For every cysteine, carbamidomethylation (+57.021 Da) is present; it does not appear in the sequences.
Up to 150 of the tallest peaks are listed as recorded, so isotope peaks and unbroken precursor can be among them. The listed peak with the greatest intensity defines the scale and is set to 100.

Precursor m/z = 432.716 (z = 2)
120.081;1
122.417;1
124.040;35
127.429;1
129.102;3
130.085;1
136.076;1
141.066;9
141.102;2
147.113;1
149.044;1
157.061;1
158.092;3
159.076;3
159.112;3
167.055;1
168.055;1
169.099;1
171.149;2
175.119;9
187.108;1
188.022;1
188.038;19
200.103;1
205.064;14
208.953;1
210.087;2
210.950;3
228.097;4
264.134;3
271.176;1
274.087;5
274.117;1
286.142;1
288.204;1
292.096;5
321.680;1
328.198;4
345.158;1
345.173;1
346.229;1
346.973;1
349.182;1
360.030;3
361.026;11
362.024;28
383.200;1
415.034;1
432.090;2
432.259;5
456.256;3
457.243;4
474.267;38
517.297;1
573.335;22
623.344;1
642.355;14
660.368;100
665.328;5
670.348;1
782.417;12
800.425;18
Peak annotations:
- y1, 175.119
- y2, 288.204
- y4, 474.267
- y5, 573.335
- y6, 660.368
- b2, 205.064
- b3, 292.096
- y1-NH3, 158.092
- y2-NH3, 271.176
- y3-NH3, 328.198
- y4-H2O, 456.256
- y4-NH3, 457.243
- y6-H2O, 642.355
- y6-H2O²⁺, 321.680
- b2-CH4SO, 141.066
- b3-CH4SO, 228.097
- b3-H2O, 274.087
- internal SV-CO, 159.112
- internal SV-H2O, 169.099
- internal SV, 187.108
- internal VEG, 286.142
Possible sequences:
1. GM[Oxidation]SVEGLR (0.99)
Modified residues: oxidation on M2
Elemental formula: C34H61N11O13S
Share of listed intensity explained: 58%
Backbone bonds with an ion: 5 of 7
Protein's organism: Trichoplusia ni
Observed mass: 863.417 Da
Residues whose order the peaks leave open: G1-M2, E5-G6

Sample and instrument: The study covers Spodoptera frugiperda and Trichoplusia ni. Sample details: strain: High Five; material: cells; extract: tryptic peptides, high pH reversed-phase prefractionated; method: MaxQuant Andromeda peak list, HCD FTMS. The protein sample was treated with trypsin for digestion. Multiply charged fragments may be listed at their singly charged m/z, since the data were charge-deconvoluted.